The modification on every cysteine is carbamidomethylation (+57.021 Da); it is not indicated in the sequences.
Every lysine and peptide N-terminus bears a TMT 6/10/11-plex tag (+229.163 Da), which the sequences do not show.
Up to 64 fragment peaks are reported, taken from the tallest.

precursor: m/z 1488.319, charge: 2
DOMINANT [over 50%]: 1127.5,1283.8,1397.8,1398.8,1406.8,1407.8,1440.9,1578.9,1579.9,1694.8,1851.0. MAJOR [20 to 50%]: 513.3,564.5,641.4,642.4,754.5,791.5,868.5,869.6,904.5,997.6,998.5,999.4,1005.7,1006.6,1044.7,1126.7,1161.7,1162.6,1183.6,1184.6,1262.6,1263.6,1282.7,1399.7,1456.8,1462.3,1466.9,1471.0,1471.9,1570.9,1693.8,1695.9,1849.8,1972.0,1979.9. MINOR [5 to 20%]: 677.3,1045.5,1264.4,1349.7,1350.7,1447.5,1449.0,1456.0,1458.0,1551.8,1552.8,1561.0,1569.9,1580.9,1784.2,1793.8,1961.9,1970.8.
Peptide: AVLQLNEEGVDTAGSTGVTLNLTSK
Reliability: 99%
Modifications: only the fixed ones; Explained intensity: 48%; Bond coverage: 18 of 24; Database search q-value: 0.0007; Protein: Corticosteroid-binding globulin (SERPINA6, P08185); Protein's organism: Homo sapiens; Measured neutral mass: 2974.623 Da; Stretches of unproven order: A1-L3, T12-A13, G17-V18, T23-K25
Peak annotations: 1397.8 [b11+], 1398.8 [b11+ isotope], 1578.9 [y14+], 1407.8 [y12+ isotope], 1406.8 [y12+], 1282.7 [b10+], 1126.7 [b8+], 1005.7 [y7+], 641.4 [b4+], 791.5 [y5+], 1161.7 [y9+], 1693.8 [y15+], 564.5 [y3+], 1006.6 [y7+ isotope], 997.6 [b7+], 1183.6 [b9+], 868.5 [b6+], 904.5 [y6+], 754.5 [b5+], 1162.6 [y9+ isotope], 513.3 [b3+], 642.4 [b4+ isotope], 1262.6 [y10+], 677.3 [y4+], 1349.7 [y11+], 1552.8 [b13-NH3+], 1569.9 [b13+], 1551.8 [b13-H2O+]

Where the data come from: Sample species: Homo sapiens. BALF supernatant filtered, concentrated, albumin/IgG depleted, acetone precipitated, FASP trypsin digestion, TMT 10-plex labelling, pooled, C18 StageTip high-pH fractionation (10 fractions); nanoLC C18, Orbitrap Fusion Lumos, positive DDA SPS-MS3. Proteins were subjected to digestion with trypsin. Instrument: Orbitrap Fusion Lumos; fragmentation: CID. Fragment masses are of low resolution, good to about 0.5 m/z.